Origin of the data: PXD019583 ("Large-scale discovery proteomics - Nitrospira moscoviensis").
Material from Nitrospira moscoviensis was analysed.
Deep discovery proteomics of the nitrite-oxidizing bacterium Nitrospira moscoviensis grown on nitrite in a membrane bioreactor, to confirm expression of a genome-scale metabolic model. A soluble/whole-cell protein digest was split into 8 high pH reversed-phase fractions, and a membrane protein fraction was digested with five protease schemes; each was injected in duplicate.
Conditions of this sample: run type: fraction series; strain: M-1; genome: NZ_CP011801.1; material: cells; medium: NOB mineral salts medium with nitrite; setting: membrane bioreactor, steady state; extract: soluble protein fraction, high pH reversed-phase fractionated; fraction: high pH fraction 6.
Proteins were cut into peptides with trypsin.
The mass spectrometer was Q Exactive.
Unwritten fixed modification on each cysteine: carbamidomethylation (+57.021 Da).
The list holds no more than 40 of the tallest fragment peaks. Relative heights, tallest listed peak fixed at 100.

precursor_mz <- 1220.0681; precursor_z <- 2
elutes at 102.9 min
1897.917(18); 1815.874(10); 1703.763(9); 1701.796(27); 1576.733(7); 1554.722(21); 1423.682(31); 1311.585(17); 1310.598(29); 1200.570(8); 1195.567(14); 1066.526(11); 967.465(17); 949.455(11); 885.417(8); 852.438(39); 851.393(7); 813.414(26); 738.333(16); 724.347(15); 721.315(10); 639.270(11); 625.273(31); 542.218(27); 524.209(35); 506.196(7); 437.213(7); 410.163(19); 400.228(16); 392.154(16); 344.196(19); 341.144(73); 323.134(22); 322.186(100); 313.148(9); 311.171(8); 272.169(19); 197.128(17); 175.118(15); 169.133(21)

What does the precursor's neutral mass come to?
It comes to 2438.122 Da, via (m/z − 1.00728) × 2.

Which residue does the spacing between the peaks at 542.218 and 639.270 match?
Gap: 97.052 | Match: proline (P) | Residue mass: 97.053

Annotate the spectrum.
169.133 -> int PV-28, 175.118 -> y1, 197.128 -> int PV, 311.171 -> int NPV, 313.148 -> a4, 322.186 -> y2, 323.134 -> b4-18, 341.144 -> b4, 344.196 -> int PVF, 410.163 -> b5-18, 437.213 -> y3, 524.209 -> b6-18, 542.218 -> b6, 625.273 -> y5, 639.270 -> b7, 721.315 -> b8-17, 724.347 -> y6, 738.333 -> b8, 851.393 -> y14^2, 852.438 -> y7, 885.417 -> b9, 949.455 -> y16^2, 967.465 -> y8, 1066.526 -> y9, 1195.567 -> y10, 1310.598 -> y11, 1423.682 -> y12, 1554.722 -> y13, 1701.796 -> y14, 1897.917 -> y16

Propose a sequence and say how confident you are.
[Gln->pyro-Glu]-QAGTSNPVFMLDEVDKVGMDFR
Posterior probability: 0.99

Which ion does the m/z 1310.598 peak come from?
m/z 1310.598 is due to y11, that is, the last 11 residues (DEVDKVGMDFR), charge 1+.

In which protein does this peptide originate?
Lon protease (lon, A0A0K2GGH6), residues 424 to 445.

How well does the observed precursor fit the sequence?
The deviation from the calculated m/z of 1220.0696 is -1.2 ppm.

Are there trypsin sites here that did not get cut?
1 missed, following K16.